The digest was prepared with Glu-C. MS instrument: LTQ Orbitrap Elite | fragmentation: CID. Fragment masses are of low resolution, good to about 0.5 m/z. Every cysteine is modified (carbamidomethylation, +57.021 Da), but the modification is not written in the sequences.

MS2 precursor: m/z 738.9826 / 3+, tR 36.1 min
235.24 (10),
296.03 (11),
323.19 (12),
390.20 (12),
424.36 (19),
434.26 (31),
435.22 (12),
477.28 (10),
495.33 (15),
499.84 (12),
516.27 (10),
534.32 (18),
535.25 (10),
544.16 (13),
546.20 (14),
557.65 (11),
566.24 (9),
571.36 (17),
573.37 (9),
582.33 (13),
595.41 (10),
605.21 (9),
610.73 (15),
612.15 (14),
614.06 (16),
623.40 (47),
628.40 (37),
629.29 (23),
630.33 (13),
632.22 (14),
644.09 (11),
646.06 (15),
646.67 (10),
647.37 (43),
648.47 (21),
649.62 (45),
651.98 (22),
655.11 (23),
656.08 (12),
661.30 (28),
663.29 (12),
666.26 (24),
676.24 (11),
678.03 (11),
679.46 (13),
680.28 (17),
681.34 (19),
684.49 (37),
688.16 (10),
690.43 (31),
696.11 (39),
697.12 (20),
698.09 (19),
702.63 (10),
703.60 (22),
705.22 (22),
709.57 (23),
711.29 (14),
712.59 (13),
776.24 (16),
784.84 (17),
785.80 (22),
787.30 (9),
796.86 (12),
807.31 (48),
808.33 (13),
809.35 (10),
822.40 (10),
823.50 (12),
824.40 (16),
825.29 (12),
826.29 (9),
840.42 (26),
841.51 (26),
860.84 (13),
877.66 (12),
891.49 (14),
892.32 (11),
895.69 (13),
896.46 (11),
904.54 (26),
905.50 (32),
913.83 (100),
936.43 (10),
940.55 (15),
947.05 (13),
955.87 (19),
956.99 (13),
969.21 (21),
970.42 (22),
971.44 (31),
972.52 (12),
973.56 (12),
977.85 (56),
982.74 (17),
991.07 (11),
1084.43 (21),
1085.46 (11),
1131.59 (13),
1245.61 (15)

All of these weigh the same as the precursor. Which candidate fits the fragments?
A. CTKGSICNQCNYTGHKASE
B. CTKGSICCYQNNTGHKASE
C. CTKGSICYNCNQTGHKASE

C - CTKGSICYNCNQTGHKASE. b and y ions with a match: 19 for A, 20 for B and 25 for C.

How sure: firm
Annotated peaks: y16^2 = 913.83, y17^2 = 977.85, b7 = 807.31, y11^2 = 623.40, b6 = 647.37, y6 = 628.40, b18^3 = 690.43, y9 = 971.44, y4 = 434.26, y8-NH3 = 840.42, b8 = 970.42, b6+i = 648.47, b9 = 1084.43, y13^2 = 784.84, y5 = 571.36, y11 = 1245.61, b15^2 = 891.49, b7+i = 808.33, y10 = 1131.59, y9+i = 972.52, y4+i = 435.22, b3 = 390.20, b9+i = 1085.46, b17^2 = 991.07, y2 = 235.24, b5-H2O = 516.27, y10^2 = 566.24